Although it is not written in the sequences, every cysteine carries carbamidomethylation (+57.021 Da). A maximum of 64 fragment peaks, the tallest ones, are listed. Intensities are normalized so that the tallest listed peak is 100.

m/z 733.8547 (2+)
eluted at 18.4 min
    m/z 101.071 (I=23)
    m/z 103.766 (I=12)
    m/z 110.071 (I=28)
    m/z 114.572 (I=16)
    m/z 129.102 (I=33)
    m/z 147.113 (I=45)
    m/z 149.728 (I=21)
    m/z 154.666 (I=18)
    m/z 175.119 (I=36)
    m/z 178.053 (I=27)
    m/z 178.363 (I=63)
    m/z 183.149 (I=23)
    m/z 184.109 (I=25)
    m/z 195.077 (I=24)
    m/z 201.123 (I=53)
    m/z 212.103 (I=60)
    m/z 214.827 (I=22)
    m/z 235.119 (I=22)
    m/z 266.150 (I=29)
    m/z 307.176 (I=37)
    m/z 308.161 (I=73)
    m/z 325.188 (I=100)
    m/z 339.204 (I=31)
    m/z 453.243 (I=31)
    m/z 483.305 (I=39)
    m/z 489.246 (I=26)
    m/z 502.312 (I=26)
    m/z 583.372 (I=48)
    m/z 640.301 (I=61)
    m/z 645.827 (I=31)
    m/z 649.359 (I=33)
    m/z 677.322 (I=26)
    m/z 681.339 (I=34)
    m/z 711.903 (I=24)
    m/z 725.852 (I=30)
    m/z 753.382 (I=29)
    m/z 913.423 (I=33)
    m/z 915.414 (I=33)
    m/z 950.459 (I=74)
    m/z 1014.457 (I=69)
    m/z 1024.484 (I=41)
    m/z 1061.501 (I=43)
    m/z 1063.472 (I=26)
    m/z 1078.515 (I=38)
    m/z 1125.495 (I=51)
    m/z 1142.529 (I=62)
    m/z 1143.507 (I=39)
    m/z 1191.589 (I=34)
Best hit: NPLQTCLSATM(ox)SK - secure
Formula: C59H103N17O22S2
Calculated mass: 1465.6905 Da
Share of listed intensity explained: 50%
Backbone bonds with an ion: 7 of 12
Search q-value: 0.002
Source protein: IQ domain-containing protein N (IQCN, Q9H0B3)
Protein positions: 466-478
Protein's organism: Homo sapiens
Order not shown by the fragments: N1-P2, S8-S12
Annotated peaks: 147.113 is y_1, 640.301 is y_6, 753.382 is y_7, 913.423 is y_8, 1014.457 is y_9, 1142.529 is y_10, 212.103 is b_2, 325.188 is b_3, 453.243 is b_4, 129.102 is y_1-H2O, 950.459 is y_9-CH4SO, 1078.515 is y_10-CH4SO, 1125.495 is y_10-NH3, 195.077 is b_2-NH3, 307.176 is b_3-H2O, 308.161 is b_3-NH3, 184.109 is a_2, 339.204 is int. PLQ, 101.071 is Q immonium

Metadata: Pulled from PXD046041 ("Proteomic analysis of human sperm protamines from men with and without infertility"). Species sampled: Homo sapiens. Conditions of this sample: material: sperm; extract: acid-extracted protamines, gel bands of protamine 1 and 2. Digestion enzyme: trypsin. The instrument was Orbitrap Fusion Lumos.